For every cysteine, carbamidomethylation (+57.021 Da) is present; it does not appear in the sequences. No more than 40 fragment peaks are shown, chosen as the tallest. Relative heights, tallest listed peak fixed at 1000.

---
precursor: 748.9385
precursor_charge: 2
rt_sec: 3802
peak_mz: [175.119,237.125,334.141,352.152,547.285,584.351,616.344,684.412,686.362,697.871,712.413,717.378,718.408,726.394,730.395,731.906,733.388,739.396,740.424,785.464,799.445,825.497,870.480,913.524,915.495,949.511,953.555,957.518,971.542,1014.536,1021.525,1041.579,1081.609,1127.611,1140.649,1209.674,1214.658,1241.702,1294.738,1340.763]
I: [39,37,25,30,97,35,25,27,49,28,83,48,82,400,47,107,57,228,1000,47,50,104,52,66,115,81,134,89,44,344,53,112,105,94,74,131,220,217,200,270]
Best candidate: RVTVQQLQQQIR
Probability correct: 99%
Formula: C63H113N23O19
Explained intensity: 48%
Backbone bonds with an ion: 11 of 11
Precursor neutral mass: 1495.862 Da
Annotated peaks: 175.119 = y1; 584.351 = b5; 684.412 = a6; 712.413 = b6; 740.424 = parent-NH3^2+; 785.464 = y6; 825.497 = b7; 913.524 = y7; 953.555 = b8; 1041.579 = y8; 1081.609 = b9; 1140.649 = y9; 1209.674 = b10; 1241.702 = y10; 1340.763 = y11

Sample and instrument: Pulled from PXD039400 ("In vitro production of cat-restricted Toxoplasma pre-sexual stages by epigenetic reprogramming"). Species listed for the study: Homo sapiens and Toxoplasma gondii RH. Sample details: strain: RH AP2XII-1 mAID / AP2XI-2 mAID; material: infected human foreskin fibroblast cells; genotype: AP2XII-1 and AP2XI-2 conditional double knockdown (auxin-inducible degron); treatment: indole-3-acetic acid (AP2 depletion); time: 48 h; medium: DMEM with 10% fetal bovine serum. The peptides come from proteins digested with trypsin. These spectra were measured on Q Exactive HF.